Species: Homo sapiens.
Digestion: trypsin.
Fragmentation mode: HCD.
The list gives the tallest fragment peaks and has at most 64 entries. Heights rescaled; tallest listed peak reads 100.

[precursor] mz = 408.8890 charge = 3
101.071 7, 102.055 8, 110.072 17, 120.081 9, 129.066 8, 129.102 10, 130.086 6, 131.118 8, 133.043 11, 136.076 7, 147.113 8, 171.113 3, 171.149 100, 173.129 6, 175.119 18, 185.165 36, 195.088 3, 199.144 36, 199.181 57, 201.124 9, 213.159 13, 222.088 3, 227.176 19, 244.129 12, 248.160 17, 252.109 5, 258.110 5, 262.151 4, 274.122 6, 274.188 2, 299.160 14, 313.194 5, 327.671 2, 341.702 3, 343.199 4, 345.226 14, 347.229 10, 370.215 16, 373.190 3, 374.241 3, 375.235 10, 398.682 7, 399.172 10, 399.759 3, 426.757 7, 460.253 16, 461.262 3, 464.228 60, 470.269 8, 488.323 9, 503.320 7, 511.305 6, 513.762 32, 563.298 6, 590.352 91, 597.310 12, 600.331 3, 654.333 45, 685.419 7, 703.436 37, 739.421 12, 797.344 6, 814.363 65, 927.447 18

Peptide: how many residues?
11 residues long.

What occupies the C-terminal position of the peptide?
Arginine, written R.

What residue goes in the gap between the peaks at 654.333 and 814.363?
The observed gap, 160.030, agrees with the residue mass of cysteine (C) with carbamidomethylation, 160.031.

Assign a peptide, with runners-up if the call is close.
VVVLC(+57.02)GHDAVR (0.99)

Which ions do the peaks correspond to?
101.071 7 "?", 102.055 8 "?", 110.072 17 "immonium H", 120.081 9 "?", 129.066 8 "?", 129.102 10 "?", 130.086 6 "?", 131.118 8 "?", 133.043 11 "immonium C(cam)", 136.076 7 "?", 147.113 8 "?", 171.113 3 "int(AV)", 171.149 100 "a2", 173.129 6 "?", 175.119 18 "y1", 185.165 36 "int(VL-CO)", 195.088 3 "int(GH)", 199.144 36 "b2", 199.181 57 "?", 201.124 9 "?", 213.159 13 "int(VL)", 222.088 3 "?", 227.176 19 "?", 244.129 12 "?", 248.160 17 "?", 252.109 5 "?", 258.110 5 "?", 262.151 4 "?", 274.122 6 "int(LC(+57.02))", 274.188 2 "y2", 299.160 14 "y5++", 313.194 5 "?", 327.671 2 "y6++", 341.702 3 "?", 343.199 4 "?", 345.226 14 "y3", 347.229 10 "?", 370.215 16 "?", 373.190 3 "int(VLC(+57.02))", 374.241 3 "?", 375.235 10 "?", 398.682 7 "y7-H2O++", 399.172 10 "y7-NH3++", 399.759 3 "?", 426.757 7 "?", 460.253 16 "y4", 461.262 3 "?", 464.228 60 "y8++", 470.269 8 "?", 488.323 9 "?", 503.320 7 "?", 511.305 6 "?", 513.762 32 "y9++", 563.298 6 "y10++", 590.352 91 "?", 597.310 12 "y5", 600.331 3 "?", 654.333 45 "y6", 685.419 7 "?", 703.436 37 "?", 739.421 12 "?", 797.344 6 "y7-NH3", 814.363 65 "y7", 927.447 18 "y8"

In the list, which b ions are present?
b2.